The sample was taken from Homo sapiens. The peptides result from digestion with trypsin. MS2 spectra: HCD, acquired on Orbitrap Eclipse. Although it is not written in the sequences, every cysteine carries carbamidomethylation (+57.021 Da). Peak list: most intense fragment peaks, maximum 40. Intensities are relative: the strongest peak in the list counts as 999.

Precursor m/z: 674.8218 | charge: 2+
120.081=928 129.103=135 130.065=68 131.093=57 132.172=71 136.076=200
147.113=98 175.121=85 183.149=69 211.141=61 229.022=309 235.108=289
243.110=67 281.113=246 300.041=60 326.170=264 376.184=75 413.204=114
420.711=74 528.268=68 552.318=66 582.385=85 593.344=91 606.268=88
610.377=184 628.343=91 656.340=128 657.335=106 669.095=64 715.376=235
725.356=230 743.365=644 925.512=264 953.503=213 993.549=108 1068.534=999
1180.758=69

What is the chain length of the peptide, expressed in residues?
Residues: 12.

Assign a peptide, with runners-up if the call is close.
  LREEGASPLDFD, probability 99%

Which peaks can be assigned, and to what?
y2+ at 281.113 | y5+ at 606.268 | b4+ at 528.268 | b6+ at 656.340 | b7+ at 743.365 | b8++ at 420.711 | b9+ at 953.503 | b10+ at 1068.534 | b7-H2O+ at 725.356 | a6+ at 628.343 | a7+ at 715.376 | a9+ at 925.512 | int(PL-CO) at 183.149 | int(PL) at 211.141 | int(PLD) at 326.170 | int(LDF) at 376.184 | int(SPLD) at 413.204 | imm. F at 120.081

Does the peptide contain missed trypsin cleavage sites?
Missed after R2; count 1.